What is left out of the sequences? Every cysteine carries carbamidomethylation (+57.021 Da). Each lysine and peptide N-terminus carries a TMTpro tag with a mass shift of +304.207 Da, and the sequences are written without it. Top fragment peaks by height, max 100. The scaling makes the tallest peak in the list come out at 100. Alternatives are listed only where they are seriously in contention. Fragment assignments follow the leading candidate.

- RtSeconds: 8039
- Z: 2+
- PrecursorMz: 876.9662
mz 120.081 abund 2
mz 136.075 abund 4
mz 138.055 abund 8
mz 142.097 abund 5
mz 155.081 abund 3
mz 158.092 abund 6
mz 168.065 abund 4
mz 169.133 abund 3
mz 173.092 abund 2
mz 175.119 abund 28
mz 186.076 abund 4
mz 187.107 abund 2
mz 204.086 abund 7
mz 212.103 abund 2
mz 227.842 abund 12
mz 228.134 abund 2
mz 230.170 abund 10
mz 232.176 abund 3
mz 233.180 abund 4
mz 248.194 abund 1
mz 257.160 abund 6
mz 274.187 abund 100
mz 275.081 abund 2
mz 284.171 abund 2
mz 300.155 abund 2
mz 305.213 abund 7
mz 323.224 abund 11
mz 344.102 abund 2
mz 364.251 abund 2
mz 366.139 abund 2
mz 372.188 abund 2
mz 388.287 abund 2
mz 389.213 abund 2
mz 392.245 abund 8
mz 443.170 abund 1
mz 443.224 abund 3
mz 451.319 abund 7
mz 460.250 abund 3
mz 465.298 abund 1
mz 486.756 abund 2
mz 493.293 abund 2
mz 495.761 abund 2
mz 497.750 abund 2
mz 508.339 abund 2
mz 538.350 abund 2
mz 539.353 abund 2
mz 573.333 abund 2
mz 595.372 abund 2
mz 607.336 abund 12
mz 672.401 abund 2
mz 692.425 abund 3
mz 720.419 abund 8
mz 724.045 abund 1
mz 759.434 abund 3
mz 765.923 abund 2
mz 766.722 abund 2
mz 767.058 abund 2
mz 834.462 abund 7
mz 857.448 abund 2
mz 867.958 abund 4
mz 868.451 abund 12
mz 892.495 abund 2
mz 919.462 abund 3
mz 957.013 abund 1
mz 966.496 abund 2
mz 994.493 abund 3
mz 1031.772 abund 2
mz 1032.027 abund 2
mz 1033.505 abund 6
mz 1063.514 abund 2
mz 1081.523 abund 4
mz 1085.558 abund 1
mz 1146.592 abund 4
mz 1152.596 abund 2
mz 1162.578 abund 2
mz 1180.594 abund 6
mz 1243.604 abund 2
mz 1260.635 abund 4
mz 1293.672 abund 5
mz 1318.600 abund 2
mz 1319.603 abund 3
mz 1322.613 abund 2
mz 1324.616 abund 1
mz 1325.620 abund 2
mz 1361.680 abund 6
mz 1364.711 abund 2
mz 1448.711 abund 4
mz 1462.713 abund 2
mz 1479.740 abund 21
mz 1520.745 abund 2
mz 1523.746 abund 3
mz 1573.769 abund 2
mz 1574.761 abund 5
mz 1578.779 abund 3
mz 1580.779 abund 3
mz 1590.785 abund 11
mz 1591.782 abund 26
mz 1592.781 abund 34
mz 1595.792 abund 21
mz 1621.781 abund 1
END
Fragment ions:
ion	m/z
y1	175.119
y2	274.187
y3	389.213
y4	460.250
y5	573.333
y6	672.401
y7	759.434
y8	919.462
y9	1033.505
y10	1146.592
y11	1260.635
y12	1361.680
b1	392.245
b2	493.293
b3	607.336
b4	720.419
b5	834.462
b6	994.493
b7	1081.523
b8	1180.594
b9	1293.672
b10	1364.711
b11	1479.740
y1-NH3	158.092
y2-NH3	257.160
y3-NH3	372.188
y4-NH3	443.224
y11-NH3	1243.604
b7-H2O	1063.514
b8-H2O	1162.578
b11-NH3	1462.713
a1	364.251
a2	465.298
a4	692.425
a6	966.496
a8	1152.596
parent-H2O^2+	867.958
parent-NH3^2+	868.451
internal SV	187.107
internal NL	228.134
internal NC	275.081
internal IAD	300.155
intact tag	305.213
First choice: STNLNCSVIADVR [secure]
Molecular formula: C66[13C]7H126N20[15N]2O25S | Error: +1.0 ppm | Bonds covered: 12 of 12 | Protein match: Large ribosomal subunit protein mL53 (MRPL53, Q96EL3) | Position in protein: 44-56 | Organism: Homo sapiens | Residues the ladder does not order: none

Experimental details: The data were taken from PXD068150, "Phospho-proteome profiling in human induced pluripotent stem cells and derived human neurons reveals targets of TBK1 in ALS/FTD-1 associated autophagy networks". Taxon: Homo sapiens. Experimental condition: method: TMTpro 18-plex, Orbitrap HCD MS2. Digestion was done with trypsin. Precursor fragmentation: HCD.